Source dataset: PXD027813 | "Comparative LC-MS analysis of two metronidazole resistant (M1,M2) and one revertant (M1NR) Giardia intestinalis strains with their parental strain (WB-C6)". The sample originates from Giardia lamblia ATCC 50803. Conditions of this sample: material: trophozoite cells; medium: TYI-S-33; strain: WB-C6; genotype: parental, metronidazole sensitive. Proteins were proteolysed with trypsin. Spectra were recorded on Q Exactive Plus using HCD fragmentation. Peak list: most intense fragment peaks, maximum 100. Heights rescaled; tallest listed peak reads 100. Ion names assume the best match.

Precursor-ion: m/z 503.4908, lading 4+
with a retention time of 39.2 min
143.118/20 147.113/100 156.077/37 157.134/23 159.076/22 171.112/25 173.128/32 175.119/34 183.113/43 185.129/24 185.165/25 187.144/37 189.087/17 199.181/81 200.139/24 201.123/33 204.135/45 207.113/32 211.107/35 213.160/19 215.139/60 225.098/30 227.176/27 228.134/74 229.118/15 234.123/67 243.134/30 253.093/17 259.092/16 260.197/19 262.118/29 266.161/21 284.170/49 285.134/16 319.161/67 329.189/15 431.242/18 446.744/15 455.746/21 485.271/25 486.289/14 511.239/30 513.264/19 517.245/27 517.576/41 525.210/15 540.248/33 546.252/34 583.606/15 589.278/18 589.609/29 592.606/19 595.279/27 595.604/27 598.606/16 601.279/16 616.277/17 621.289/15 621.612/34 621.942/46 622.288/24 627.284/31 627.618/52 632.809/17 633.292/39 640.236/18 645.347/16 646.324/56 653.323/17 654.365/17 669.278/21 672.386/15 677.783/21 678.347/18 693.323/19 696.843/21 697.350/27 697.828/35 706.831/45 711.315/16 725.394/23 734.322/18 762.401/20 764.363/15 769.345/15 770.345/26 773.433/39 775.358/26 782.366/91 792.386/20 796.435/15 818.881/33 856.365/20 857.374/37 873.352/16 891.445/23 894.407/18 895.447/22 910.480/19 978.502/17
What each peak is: 147.113 -> y1 +K | 284.170 -> y2 +H | 431.242 -> y3 +F | 672.386 -> y5 +QI | 773.433 -> y6 +T | 910.480 -> y7 +H | 455.746 -> y7^2 | 513.264 -> y8^2 +D | 621.289 -> y10^2 +TD | 706.831 -> y12^2 +GN | 775.358 -> y13^2 +H | 517.245 -> y13^3 | 818.881 -> y14^2 +S | 546.252 -> y14^3 | 595.279 -> y15^3 +F | 633.292 -> y16^3 +N | 228.134 -> b2 +IN | 770.345 -> b7 | 734.322 -> b13^2 | 622.288 -> b16^3 +IFH | 266.161 -> y2-H2O | 446.744 -> y7-H2O^2 | 697.828 -> y12-H2O^2 | 211.107 -> b2-NH3 | 200.139 -> a2 | 517.576 -> y13^3 13C
Peptide matches:
  INFSHGNTDDHTQIFHK | 99%
Mods: none; Chemical formula: C88H127N27O28; Bond coverage: 14 of 16; Source protein: Pyruvate kinase (GL50803_0017143, A8B498); Observed mass: 2009.934 Da; Stretches of unproven order: G6-N7, T8-D9